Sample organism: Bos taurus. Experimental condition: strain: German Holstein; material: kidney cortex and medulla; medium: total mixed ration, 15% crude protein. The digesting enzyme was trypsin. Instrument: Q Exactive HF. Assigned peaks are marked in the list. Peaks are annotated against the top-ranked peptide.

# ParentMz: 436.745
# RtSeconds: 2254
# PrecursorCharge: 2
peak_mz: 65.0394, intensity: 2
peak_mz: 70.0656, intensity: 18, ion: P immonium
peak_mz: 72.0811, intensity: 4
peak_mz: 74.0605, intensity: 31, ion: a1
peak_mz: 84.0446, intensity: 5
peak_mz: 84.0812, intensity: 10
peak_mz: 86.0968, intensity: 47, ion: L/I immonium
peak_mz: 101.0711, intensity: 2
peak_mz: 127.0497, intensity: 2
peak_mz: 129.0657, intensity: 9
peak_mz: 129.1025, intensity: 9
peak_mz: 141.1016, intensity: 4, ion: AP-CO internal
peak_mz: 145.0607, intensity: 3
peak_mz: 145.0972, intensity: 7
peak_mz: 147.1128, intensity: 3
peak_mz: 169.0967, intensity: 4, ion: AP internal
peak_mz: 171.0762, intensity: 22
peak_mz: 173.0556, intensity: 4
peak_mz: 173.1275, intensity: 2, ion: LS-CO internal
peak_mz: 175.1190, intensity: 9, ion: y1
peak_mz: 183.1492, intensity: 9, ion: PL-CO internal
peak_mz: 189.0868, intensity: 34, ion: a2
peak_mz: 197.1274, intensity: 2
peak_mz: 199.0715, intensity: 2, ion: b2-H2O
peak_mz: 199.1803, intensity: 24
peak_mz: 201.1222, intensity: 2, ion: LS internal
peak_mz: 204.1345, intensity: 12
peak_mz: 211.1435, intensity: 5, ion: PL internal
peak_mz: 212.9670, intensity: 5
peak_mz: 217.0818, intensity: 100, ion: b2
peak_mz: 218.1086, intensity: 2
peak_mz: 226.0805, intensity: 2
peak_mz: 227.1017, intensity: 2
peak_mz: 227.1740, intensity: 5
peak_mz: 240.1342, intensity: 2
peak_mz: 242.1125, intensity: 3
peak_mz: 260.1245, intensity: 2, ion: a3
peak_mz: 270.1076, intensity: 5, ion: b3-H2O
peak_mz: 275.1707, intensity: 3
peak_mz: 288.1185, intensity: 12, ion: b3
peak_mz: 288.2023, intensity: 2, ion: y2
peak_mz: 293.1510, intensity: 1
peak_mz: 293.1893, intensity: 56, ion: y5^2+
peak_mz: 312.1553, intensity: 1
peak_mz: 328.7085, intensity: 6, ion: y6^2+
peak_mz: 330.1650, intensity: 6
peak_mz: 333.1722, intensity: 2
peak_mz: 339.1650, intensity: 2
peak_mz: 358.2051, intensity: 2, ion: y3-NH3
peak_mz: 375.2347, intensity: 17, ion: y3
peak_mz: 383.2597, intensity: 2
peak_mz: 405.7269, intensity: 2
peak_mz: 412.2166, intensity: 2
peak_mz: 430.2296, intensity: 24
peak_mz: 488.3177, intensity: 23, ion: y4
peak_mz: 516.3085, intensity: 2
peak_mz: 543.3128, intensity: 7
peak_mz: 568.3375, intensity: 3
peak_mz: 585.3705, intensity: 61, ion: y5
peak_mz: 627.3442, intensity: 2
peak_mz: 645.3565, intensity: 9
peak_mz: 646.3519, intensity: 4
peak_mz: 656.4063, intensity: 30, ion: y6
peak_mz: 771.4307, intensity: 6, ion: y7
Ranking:
  TDAPLSIR - 99%
Elemental formula: C37H65N11O13
Monoisotopic mass: 871.4763 Da
Share of listed intensity explained: 70%
Backbone bonds with an ion: 7 of 7
Species: Bos taurus
Measured neutral mass: 871.475 Da
Order not fixed by the main ion series: none